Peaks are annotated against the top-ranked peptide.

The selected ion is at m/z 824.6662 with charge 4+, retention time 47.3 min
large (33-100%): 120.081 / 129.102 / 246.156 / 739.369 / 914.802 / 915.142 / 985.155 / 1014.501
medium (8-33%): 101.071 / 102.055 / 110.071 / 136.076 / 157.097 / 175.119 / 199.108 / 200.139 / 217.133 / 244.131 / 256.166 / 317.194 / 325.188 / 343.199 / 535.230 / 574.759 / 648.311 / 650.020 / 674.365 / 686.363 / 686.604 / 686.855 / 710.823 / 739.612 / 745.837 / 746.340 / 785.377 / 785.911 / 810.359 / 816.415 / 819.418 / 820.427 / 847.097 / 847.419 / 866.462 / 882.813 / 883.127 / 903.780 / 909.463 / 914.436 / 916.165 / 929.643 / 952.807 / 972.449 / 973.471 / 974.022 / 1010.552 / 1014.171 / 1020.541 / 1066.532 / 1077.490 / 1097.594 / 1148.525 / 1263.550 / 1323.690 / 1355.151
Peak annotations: y1 +R (175.12), y2 +A (246.16), y5 +ACD (535.23), y6 +L (648.31), y7 +H (785.38), y9 +YE (1077.49), y10 +A (1148.53), y10^2+ (574.76), y11 +D (1263.55), y14^2+ +AGV (745.84), y15^2+ +E (810.36), y19^2+ (972.45), y26^2+ (1355.15), y26^3+ (903.78), y27^3+ +F (952.81), y28^3+ +P (985.16), y29^3+ +S (1014.17), b2 +VG (157.10), b3 +V (256.17), b4 +S (343.20), b4-18 (325.19), a2 (129.10), int(GVS) (244.13), E immonium (102.06), H immonium (110.07), F immonium (120.08), Y immonium (136.08), y14^2+ M+1 (746.34), y29^3+ M+1 (1014.50)
Assignment: VGVSPFGIWRPGVPGGIEAGVDAYEHLACDAR (99%)
Chemical formula: C148H223N41O43S | Calculated mass: 3294.6244 Da | Precursor mass error: +3.4 ppm | Backbone bonds with an ion: 16 of 31 | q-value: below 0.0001 | Protein match: Fibronectin type-III domain-containing protein (Amuc_1593, B2ULM6) | Taxon: Akkermansia muciniphila | Neutral mass: 3294.636 Da

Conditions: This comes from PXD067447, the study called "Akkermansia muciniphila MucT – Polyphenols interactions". The sample under study is from Akkermansia muciniphila ATCC BAA-835. Experimental condition: strain: MucT (ATCC BAA-835); material: cells; medium: basal medium; treatment: vehicle control; time: 12 h. Cleaved with trypsin. Setup: Orbitrap Exploris 480, HCD.